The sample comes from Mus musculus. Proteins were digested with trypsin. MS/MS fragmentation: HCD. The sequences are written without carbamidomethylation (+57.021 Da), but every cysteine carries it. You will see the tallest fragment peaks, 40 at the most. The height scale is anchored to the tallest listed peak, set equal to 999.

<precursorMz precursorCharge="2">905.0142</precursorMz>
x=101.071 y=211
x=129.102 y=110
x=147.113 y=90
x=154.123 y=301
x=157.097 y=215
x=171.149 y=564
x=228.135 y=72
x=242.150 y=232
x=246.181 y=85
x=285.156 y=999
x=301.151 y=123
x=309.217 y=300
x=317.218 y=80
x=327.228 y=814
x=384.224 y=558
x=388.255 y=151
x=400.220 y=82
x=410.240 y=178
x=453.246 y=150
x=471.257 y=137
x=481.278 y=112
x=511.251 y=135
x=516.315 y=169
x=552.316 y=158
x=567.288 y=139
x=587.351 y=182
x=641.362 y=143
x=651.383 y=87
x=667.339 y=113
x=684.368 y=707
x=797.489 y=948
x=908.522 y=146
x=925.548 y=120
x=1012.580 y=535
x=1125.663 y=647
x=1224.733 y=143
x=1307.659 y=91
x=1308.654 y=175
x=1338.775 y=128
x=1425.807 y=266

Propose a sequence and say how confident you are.
[Carbamyl]-LQVSNVLSQPLAQAAVK
How sure: 90%

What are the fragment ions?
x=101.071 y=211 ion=immonium Q
x=129.102 y=110 ion=a1
x=147.113 y=90 ion=y1
x=154.123 y=301 ion=n/a
x=157.097 y=215 ion=b1
x=171.149 y=564 ion=n/a
x=228.135 y=72 ion=int. QV
x=242.150 y=232 ion=int. AAV
x=246.181 y=85 ion=y2
x=285.156 y=999 ion=b2
x=301.151 y=123 ion=int. VSN
x=309.217 y=300 ion=n/a
x=317.218 y=80 ion=y3
x=327.228 y=814 ion=n/a
x=384.224 y=558 ion=b3
x=388.255 y=151 ion=y4
x=400.220 y=82 ion=int. VSNV
x=410.240 y=178 ion=int. QPLA
x=453.246 y=150 ion=b4-H2O
x=471.257 y=137 ion=b4
x=481.278 y=112 ion=int. PLAQA
x=511.251 y=135 ion=n/a
x=516.315 y=169 ion=y5
x=552.316 y=158 ion=int. PLAQAA
x=567.288 y=139 ion=b5-H2O
x=587.351 y=182 ion=y6
x=641.362 y=143 ion=n/a
x=651.383 y=87 ion=n/a
x=667.339 y=113 ion=b6-NH3
x=684.368 y=707 ion=b6
x=797.489 y=948 ion=y8
x=908.522 y=146 ion=y9-NH3
x=925.548 y=120 ion=y9
x=1012.580 y=535 ion=y10
x=1125.663 y=647 ion=y11
x=1224.733 y=143 ion=y12
x=1307.659 y=91 ion=n/a
x=1308.654 y=175 ion=n/a
x=1338.775 y=128 ion=y13
x=1425.807 y=266 ion=y14